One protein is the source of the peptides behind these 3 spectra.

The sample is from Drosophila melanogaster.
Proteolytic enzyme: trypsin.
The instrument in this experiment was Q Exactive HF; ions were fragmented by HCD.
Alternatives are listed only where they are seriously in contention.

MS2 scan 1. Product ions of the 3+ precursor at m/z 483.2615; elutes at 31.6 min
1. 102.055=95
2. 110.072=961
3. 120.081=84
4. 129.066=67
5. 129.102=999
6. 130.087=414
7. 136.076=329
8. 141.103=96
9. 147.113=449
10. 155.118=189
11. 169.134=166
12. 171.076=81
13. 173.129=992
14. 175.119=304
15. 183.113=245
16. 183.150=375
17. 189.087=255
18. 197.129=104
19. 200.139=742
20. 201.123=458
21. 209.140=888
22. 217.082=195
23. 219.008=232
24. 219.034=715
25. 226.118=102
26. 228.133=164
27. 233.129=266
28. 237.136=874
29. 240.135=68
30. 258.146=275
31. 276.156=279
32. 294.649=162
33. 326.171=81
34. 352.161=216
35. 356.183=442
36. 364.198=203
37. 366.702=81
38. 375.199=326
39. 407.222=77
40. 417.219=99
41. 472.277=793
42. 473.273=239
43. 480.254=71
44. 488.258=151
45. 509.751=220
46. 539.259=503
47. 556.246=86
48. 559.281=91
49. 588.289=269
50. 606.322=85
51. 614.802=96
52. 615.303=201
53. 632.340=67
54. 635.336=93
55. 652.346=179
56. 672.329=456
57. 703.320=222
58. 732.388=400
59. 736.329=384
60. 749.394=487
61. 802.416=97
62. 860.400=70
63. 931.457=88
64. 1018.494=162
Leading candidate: HVHVDKPYPVEK
Posterior probability: 99%
Explained peaks:
102.055 → immonium E
110.072 → immonium H
129.102 → y1-H2O
130.087 → y1-NH3
136.076 → immonium Y
147.113 → y1
209.140 → a2
228.133 → b4-H2O²⁺
237.136 → b2
258.146 → y2-H2O
276.156 → y2
294.649 → b5²⁺
326.171 → internal PVE
352.161 → internal HVD
356.183 → b3-H2O
366.702 → y6²⁺
407.222 → b7²⁺
472.277 → y4
480.254 → internal HVDK
488.258 → y8²⁺
588.289 → b5
606.322 → y10²⁺
635.336 → y5
732.388 → y6

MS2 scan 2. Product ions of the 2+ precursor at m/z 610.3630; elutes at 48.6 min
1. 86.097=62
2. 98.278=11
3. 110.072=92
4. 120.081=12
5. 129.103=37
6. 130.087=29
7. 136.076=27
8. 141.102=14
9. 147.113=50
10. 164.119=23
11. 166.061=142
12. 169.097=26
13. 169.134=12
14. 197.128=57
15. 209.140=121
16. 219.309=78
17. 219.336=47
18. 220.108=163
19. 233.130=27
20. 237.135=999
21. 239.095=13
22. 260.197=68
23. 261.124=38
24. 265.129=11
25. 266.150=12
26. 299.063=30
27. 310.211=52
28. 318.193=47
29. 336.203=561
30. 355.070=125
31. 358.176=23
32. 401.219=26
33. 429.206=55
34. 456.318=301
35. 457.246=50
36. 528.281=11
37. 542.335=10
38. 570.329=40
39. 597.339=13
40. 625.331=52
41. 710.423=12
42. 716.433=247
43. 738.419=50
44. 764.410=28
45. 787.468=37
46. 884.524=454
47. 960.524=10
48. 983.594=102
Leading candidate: VHVPAPYPVIK
Posterior probability: 99%
Explained peaks:
86.097 → immonium L/I
110.072 → immonium H
129.103 → y1-H2O
130.087 → y1-NH3
136.076 → immonium Y
141.102 → internal PA-CO
147.113 → y1
169.097 → internal PA
169.134 → internal VP-CO
197.128 → internal VP
209.140 → a2
233.130 → internal PY-CO
237.135 → b2
260.197 → y2
261.124 → internal PY
266.150 → internal PAP
310.211 → internal PVI
318.193 → b3-H2O
336.203 → b3
358.176 → internal PYP
456.318 → y4
457.246 → internal PYPV
570.329 → internal PYPVI
625.331 → internal PAPYPV
716.433 → y6
764.410 → b7
787.468 → y7
884.524 → y8
960.524 → b9
983.594 → y9

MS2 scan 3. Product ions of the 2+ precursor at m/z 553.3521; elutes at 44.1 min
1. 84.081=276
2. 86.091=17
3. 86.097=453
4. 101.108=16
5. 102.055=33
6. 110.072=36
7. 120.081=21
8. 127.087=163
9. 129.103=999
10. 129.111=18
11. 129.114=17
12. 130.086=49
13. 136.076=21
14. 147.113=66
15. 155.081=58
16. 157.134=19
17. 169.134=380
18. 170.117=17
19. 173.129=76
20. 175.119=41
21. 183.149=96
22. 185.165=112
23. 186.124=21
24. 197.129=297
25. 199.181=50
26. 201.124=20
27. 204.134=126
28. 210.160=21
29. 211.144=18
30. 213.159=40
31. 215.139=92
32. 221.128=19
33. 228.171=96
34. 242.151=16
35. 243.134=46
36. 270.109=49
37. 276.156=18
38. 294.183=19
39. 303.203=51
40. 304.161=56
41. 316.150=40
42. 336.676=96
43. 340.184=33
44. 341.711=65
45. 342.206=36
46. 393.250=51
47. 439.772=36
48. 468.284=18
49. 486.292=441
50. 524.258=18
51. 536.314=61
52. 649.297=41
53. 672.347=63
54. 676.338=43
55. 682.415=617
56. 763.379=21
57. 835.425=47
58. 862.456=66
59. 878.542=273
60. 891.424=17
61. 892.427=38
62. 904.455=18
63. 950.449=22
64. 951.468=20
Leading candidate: KVPVPVPIEK
Posterior probability: 99%
Explained peaks:
84.081 → immonium K-NH3
86.097 → immonium L/I
101.108 → a1
102.055 → immonium E
129.103 → y1-H2O
130.086 → y1-NH3
147.113 → y1
210.160 → b2-H2O
211.144 → b2-NH3
228.171 → b2
276.156 → y2
294.183 → internal PVP
341.711 → y6²⁺
393.250 → internal VPVP
439.772 → y8²⁺
468.284 → y4-H2O
486.292 → y4
682.415 → y6
878.542 → y8

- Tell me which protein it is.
  RH73259p (Vajk1, Q9V3G8).

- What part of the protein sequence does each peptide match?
  KVPVPVPIEK (86-95), HVHVDKPYPVEK (200-211), VHVPAPYPVIK (275-285).

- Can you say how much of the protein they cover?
  Sequence coverage is 9% (33 of 373 residues).